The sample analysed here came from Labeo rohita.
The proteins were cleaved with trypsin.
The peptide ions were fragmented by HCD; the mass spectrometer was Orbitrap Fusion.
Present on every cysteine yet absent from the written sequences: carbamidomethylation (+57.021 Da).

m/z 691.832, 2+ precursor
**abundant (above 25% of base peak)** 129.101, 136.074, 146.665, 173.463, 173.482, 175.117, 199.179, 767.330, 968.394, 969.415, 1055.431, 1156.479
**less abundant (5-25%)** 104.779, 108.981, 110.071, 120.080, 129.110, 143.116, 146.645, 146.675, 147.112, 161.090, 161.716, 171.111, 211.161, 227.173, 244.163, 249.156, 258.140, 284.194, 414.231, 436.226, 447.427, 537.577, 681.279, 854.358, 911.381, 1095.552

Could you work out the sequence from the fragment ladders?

Given a precursor m/z of 691.832 and a charge of 2+, the neutral mass equals 1381.649 Da.

y series | from C-terminus | start H2O + H+ (19.018):
y1 175.117: +156.099 = R
y3 436.226: +261.109 = a gap that fits F + N (order open)
y? 767.330: +331.104 = unidentified residues
y? 854.358: +87.028 = S
y? 911.381: +57.023 = G
y? 968.394: +57.013 = G
y? 1055.431: +87.037 = S
y? 1156.479: +101.048 = T
Going from the last y ion to the whole peptide (MH+): 226.18 = perhaps L/I + L/I

From these steps alone: [226.18]TSGGS[331.104][261.109]R.

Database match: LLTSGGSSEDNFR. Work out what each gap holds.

LL accounts for the 226.18 gap (calc. 226.168).
SED accounts for the 331.104 gap (calc. 331.102).
NF accounts for the 261.109 gap (calc. 261.111).
Total: 1381.647 Da calculated, 1381.649 Da from the precursor.

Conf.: secure
Peak labels: 175.117 is y1; 436.226 is y3; 767.330 is y6; 854.358 is y7; 911.381 is y8; 968.394 is y9; 1055.431 is y10; 1156.479 is y11; 227.173 is b2; 199.179 is a2; 120.080 is immonium F